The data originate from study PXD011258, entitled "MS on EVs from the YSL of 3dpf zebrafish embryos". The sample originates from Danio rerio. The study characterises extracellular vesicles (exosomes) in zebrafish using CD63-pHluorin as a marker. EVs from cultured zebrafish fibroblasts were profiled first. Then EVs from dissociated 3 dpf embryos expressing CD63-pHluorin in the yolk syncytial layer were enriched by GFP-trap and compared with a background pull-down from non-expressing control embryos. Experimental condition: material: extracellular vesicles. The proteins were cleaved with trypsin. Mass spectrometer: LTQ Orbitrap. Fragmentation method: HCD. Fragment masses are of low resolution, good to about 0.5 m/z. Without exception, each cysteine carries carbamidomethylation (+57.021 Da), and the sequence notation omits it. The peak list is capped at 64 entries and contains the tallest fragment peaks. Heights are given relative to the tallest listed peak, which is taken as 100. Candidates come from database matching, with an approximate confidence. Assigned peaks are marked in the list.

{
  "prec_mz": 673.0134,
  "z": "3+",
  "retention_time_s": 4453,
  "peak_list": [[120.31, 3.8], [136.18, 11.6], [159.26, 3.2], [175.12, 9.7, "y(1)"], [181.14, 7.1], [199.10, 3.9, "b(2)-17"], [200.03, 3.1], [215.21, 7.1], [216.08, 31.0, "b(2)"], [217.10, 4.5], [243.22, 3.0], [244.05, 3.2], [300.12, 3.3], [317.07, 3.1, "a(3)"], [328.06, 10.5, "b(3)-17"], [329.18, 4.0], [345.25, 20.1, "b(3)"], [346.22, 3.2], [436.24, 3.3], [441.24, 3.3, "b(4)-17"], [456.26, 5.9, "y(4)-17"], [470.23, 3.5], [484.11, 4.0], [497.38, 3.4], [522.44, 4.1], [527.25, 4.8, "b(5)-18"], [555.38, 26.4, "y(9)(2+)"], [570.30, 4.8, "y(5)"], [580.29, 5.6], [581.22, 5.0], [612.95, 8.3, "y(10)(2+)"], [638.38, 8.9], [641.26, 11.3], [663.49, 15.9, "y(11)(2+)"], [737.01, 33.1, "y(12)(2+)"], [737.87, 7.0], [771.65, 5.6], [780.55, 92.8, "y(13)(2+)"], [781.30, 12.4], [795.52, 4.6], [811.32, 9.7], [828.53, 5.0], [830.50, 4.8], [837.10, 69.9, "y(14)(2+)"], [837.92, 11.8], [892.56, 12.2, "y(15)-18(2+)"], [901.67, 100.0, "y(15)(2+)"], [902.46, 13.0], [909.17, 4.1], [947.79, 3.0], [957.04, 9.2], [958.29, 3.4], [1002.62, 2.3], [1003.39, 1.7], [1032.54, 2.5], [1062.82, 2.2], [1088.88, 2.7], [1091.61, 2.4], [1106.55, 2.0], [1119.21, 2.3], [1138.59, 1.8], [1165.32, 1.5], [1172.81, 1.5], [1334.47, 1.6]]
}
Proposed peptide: SQELSFTDVHFRPGQIR
Confidence: firm
Modifications: none; Chemical formula: C89H137N27O27; Monoisotopic mass: 2016.0177 Da; Error: +0.3 ppm; Share of listed intensity explained: 67%; Backbone bonds with an ion: 9 of 16; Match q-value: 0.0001; Precursor neutral mass: 2016.018 Da